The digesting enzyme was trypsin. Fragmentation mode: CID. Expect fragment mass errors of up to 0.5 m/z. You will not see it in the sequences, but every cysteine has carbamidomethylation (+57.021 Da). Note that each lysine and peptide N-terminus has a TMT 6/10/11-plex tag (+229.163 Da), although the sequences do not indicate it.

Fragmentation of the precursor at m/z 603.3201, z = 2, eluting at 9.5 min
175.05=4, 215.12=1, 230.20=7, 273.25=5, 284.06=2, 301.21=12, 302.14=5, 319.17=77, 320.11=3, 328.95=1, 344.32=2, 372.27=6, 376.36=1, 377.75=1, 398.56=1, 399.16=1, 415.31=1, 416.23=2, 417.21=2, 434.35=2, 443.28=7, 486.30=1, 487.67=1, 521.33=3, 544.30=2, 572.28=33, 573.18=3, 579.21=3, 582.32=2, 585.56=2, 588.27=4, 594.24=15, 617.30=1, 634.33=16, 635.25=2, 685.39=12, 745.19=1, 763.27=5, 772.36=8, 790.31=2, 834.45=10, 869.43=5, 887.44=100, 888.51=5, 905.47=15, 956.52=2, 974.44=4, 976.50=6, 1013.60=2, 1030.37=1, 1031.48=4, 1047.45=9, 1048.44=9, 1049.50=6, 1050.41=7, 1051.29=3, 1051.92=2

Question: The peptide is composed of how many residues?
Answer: It contains 10 residues.

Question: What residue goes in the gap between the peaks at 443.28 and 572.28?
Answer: Taking the difference yields 129.00, in agreement with glutamate (E), residue mass 129.04.

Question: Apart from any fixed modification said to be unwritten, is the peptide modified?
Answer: Negative.

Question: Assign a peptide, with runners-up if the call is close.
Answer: AAAELSDSGR - 99%

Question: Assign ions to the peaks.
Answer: 887.44 [b7], 319.17 [y3], 572.28 [b4], 634.33 [y6], 905.47 [y9], 594.24 [p-H2O²⁺], 685.39 [b5], 301.21 [b1], 834.45 [y8], 772.36 [b6], 443.28 [b3], 372.27 [b2], 888.51 [b7+i], 273.25 [a1], 763.27 [y7], 869.43 [b7-H2O], 974.44 [b8], 1031.48 [b9], 175.05 [y1], 521.33 [y5], 573.18 [b4+i], 635.25 [y6+i], 344.32 [a2], 417.21 [y4-NH3], 1013.60 [b9-H2O], 956.52 [b8-H2O], 415.31 [a3]

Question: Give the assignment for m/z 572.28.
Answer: The ion at m/z 572.28 is b4, corresponding to the first 4 residues (AAAE), charge 1+.

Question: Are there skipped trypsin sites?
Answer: No.